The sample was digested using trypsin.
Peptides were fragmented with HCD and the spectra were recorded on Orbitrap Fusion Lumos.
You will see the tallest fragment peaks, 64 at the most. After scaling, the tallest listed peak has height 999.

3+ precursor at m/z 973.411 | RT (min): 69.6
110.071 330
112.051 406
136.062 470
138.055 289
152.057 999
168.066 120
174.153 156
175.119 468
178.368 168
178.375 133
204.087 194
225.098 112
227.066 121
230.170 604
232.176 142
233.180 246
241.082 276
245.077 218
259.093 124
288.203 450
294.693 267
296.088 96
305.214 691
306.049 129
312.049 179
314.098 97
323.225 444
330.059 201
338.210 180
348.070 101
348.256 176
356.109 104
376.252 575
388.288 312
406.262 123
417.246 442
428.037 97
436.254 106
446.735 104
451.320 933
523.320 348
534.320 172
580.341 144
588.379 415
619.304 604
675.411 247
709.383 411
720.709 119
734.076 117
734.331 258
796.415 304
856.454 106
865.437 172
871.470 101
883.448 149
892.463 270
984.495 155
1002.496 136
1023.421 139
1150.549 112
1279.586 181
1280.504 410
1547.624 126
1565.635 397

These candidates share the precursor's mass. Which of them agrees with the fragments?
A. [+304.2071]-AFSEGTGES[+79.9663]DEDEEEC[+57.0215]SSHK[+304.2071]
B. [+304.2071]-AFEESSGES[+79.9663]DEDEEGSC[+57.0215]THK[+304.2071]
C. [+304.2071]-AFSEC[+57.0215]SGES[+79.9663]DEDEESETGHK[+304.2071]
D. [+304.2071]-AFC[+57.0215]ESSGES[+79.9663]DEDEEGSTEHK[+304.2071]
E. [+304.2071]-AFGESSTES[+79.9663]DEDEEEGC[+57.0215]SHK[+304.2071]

The peptide is [+304.2071]-AFGESSTES[+79.9663]DEDEEEGC[+57.0215]SHK[+304.2071] (E).

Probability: 95%
Ion assignments:
| m/z | ion |
|---|---|
| 451.320 | y1 |
| 305.214 | cleaved tag |
| 376.252 | b1 |
| 588.379 | y2 |
| 709.383 | b4 |
| 523.320 | b2 |
| 110.071 | imm H |
| 796.415 | b5 |
| 892.463 | y5 |
| 294.693 | y2 2+ |
| 675.411 | y3 |
| 1279.586 | y8 |
| 338.210 | y3 2+ |
| 348.256 | a1 |
| 865.437 | b6-H2O |
| 984.495 | b7 |
| 883.448 | b6 |
| 580.341 | b3 |
| 1150.549 | y7 |
| 446.735 | y5 2+ |